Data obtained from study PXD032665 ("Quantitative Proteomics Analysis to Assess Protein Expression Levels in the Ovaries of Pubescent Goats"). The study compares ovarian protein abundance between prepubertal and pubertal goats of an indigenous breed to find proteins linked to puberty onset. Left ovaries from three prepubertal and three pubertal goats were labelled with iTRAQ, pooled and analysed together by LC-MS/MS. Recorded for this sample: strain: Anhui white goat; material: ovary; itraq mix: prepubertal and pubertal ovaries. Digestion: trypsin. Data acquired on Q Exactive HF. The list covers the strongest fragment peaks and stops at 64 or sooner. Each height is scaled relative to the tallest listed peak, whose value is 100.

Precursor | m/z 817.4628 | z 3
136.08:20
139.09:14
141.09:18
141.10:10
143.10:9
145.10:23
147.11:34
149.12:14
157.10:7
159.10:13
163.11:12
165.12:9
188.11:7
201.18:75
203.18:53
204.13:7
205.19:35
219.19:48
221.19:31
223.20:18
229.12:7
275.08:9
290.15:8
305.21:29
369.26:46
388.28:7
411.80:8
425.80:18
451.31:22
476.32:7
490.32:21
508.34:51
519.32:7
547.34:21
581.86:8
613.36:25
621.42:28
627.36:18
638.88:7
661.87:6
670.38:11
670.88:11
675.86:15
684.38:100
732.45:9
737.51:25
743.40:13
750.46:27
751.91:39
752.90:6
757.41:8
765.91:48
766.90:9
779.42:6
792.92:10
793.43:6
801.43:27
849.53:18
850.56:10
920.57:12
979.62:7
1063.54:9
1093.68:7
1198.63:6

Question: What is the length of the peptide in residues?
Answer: Peptide length = 13 residues.

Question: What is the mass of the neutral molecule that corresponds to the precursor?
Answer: Result 2449.367 Da; calc: (m/z − 1.00728) × 3.

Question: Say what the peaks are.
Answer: 451.31 y1, 508.34 y2, 621.42 y3, 750.46 y4, 849.53 y5, 920.57 y6, 737.51 b1, 369.26 b1^2+, 425.80 b2^2+, 979.62 b3, 490.32 b3^2+, 1093.68 b4, 547.34 b4^2+, 627.36 b5^2+, 684.38 b6^2+, 765.91 b7^2+, 801.43 b8^2+, 732.45 y4-H2O, 675.86 b6-NH3^2+, 792.92 b8-NH3^2+, 229.12 internal VE, 275.08 internal NC(+57.02), 136.08 immonium Y, 305.21 tag ion

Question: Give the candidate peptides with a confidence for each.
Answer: (+304.21)-K(+304.21)LENC(+57.02)NYAVELGK(+304.21)
Reliability: very likely
Other candidates: (+304.21)-K(+304.21)IENC(+57.02)NYAVELGK(+304.21) (long shot)
I/L variants: identical fragment masses.